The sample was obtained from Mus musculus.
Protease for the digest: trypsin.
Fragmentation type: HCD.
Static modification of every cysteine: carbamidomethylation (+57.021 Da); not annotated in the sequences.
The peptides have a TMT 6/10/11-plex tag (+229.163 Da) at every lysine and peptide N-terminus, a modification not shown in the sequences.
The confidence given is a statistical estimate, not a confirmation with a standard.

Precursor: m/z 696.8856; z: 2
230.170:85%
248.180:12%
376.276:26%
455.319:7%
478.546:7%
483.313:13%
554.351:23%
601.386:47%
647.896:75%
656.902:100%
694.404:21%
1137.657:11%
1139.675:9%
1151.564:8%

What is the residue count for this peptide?
9 residues long.

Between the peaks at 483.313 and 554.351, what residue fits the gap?
Delta = 71.038; match: alanine (A) (residue mass 71.037).

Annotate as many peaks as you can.
cleaved tag = 230.170, y1 = 376.276, a3 = 455.319, b3 = 483.313, b4 = 554.351, y3 = 601.386, p-H3PO4(2+) = 647.896, b6-H3PO4 = 694.404

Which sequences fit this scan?
GPVAAS[Phospho]PQK (confidence 99%)

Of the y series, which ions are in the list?
y1 and y3.

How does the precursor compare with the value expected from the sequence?
m/z (calc) = 696.8863; error = -0.9 ppm.

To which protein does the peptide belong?
A-kinase anchor protein 5 (Akap5, D3YVF0), residues 17 to 25.